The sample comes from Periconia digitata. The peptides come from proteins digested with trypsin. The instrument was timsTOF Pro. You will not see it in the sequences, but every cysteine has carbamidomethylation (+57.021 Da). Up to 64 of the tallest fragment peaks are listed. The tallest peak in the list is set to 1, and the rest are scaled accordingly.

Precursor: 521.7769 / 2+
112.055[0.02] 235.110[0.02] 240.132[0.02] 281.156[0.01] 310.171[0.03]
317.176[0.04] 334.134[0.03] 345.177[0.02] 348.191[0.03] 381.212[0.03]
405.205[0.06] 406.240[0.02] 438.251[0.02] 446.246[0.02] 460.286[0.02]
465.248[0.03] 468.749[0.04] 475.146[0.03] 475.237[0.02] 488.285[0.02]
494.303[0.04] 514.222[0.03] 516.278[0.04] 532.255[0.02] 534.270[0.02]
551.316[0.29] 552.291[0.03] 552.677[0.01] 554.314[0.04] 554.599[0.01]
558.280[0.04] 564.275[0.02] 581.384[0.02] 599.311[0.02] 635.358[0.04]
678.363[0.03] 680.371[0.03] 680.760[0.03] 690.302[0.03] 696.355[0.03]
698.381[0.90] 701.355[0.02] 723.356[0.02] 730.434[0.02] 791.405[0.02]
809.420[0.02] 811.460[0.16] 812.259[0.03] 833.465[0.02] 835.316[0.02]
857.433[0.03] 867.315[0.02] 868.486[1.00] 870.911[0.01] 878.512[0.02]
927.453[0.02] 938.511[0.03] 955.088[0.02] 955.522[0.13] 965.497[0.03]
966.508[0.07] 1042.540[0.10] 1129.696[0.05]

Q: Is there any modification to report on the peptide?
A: No reportable modification.

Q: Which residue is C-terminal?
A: K, lysine.

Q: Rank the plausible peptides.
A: SSGLFGLFSK
Probability correct: 99%
Also possible: n/a

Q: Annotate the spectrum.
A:
m/z 345.177: b4
m/z 348.191: internal LFS
m/z 381.212: y3
m/z 406.240: y7++
m/z 465.248: internal FGLF
m/z 494.303: y4
m/z 551.316: y5
m/z 680.371: y6-H2O
m/z 698.381: y6
m/z 791.405: b8-H2O
m/z 809.420: b8
m/z 811.460: y7
m/z 868.486: y8
m/z 938.511: y9-NH3
m/z 955.522: y9

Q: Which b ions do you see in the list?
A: b4 and b8.

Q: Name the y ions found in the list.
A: y3, y4, y5, y6, y7, y8 and y9.